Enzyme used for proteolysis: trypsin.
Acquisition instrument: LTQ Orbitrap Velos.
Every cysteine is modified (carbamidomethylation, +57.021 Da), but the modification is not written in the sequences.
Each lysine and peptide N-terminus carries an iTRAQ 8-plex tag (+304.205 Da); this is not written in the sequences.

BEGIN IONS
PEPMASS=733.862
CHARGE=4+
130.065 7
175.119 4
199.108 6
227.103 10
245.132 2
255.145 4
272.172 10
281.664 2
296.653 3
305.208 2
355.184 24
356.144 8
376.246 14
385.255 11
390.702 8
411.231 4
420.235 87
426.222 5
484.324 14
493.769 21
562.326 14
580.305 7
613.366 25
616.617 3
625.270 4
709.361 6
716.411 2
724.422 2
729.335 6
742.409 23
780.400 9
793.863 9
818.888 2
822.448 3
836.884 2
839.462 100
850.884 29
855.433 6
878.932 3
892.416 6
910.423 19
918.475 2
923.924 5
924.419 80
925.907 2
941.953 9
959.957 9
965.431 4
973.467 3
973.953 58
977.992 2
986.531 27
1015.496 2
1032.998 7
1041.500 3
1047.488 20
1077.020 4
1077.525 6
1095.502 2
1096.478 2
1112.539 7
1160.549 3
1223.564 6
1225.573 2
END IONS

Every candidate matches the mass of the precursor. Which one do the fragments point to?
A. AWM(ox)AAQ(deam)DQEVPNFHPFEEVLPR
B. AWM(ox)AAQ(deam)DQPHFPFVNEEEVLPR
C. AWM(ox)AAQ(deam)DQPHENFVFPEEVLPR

AWM(ox)AAQ(deam)DQPHENFVFPEEVLPR, option C.

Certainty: highly likely, 85%
Lower-ranked matches: AWM(ox)AAQDQ(deam)PHENFVFPEEVLPR (less likely, 10%)
Fragment matches, assuming the first:
mz,ion
175.119,y1+
199.108,internal-PE-CO
227.103,internal-PE
255.145,y2-NH3+
272.172,y2+
356.144,internal-PEE
376.246,b1+
385.255,y3+
411.231,y7-H2O++
420.235,y7++
484.324,y4+
493.769,y8++
562.326,b2+
613.366,y5+
625.270,internal-PHENF
709.361,b3+
729.335,b10++
742.409,y6+
780.400,b4+
793.863,b11++
839.462,y7+
850.884,b12++
855.433,y14++
924.419,b13++
965.431,b14-NH3++
973.953,b14++
986.531,y8+
1041.500,y17++
1047.488,b15++
1077.020,y18++
1077.525,y18++ isotope
1095.502,b7+
1112.539,y19++
1223.564,b8+